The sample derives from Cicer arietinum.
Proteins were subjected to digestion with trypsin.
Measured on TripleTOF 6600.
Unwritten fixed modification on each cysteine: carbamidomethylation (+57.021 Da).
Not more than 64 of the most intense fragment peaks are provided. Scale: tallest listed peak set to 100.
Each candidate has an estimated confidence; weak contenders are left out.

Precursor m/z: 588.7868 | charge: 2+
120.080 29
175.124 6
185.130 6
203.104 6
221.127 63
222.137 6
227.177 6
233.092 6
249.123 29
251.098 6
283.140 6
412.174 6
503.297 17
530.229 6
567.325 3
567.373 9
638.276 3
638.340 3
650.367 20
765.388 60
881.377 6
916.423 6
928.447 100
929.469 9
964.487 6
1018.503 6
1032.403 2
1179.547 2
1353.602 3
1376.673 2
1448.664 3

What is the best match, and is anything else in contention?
{"TFYDFSQIR": "99%"}

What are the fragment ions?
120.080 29 Imm-F
175.124 6 unknown
185.130 6 unknown
203.104 6 unknown
221.127 63 a2
222.137 6 unknown
227.177 6 unknown
233.092 6 unknown
249.123 29 b2
251.098 6 unknown
283.140 6 unknown
412.174 6 unknown
503.297 17 y4
530.229 6 unknown
567.325 3 unknown
567.373 9 unknown
638.276 3 unknown
638.340 3 unknown
650.367 20 y5
765.388 60 y6
881.377 6 unknown
916.423 6 unknown
928.447 100 y7
929.469 9 unknown
964.487 6 unknown
1018.503 6 unknown
1032.403 2 unknown
1179.547 2 unknown
1353.602 3 unknown
1376.673 2 unknown
1448.664 3 unknown

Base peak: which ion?
That peak, m/z 928.447, is y7: the last 7 residues (YDFSQIR), charge 1+.

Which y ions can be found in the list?
y4, y5, y6 and y7.